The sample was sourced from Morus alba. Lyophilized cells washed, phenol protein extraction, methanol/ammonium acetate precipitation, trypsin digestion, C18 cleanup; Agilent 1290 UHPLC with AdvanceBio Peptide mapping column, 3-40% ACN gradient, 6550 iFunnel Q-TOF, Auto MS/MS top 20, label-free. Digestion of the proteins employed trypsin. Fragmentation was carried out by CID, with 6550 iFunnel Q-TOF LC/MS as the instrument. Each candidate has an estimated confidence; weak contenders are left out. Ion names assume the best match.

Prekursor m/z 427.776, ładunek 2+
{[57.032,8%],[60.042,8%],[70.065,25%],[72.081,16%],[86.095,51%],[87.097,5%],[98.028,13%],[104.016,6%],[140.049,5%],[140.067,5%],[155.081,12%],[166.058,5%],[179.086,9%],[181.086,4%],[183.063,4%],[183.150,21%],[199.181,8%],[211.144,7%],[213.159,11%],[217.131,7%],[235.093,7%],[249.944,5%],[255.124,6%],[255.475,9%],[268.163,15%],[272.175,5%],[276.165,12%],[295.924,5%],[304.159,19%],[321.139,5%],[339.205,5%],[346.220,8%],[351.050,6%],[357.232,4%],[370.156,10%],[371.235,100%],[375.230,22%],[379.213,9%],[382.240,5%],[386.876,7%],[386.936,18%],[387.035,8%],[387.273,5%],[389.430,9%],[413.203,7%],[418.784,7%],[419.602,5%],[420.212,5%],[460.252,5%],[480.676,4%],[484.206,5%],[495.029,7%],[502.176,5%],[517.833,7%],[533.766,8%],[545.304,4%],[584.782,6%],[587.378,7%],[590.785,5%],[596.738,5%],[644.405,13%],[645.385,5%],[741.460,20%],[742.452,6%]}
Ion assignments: 276.17 [y2 +TR]; 375.23 [y3 +V]; 587.38 [y5 +LV]; 644.41 [y6 +G]; 741.46 [y7 +P]; 371.24 [y7^2]; 211.14 [b2 +IP]; 268.16 [b3 +G]; 183.15 [a2]; 155.08 [internal PG]; 213.16 [internal LV]; 70.07 [P immonium]; 72.08 [V immonium]; 86.10 [L/I immonium]
Ranking: {"IPGLVVTR": "98%"}
Modified residues: none
Calculated monoisotopic mass: 853.5385 Da
Matched intensity: 49%
Backbone bonds with an ion: 5 of 7
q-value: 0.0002
Protein: Protein RETICULATA-RELATED 4 (L484_015316, W9RR31)
Position in protein: 138-145
Neutral mass: 853.537 Da
Order not shown by the fragments: L4-V5, T7-R8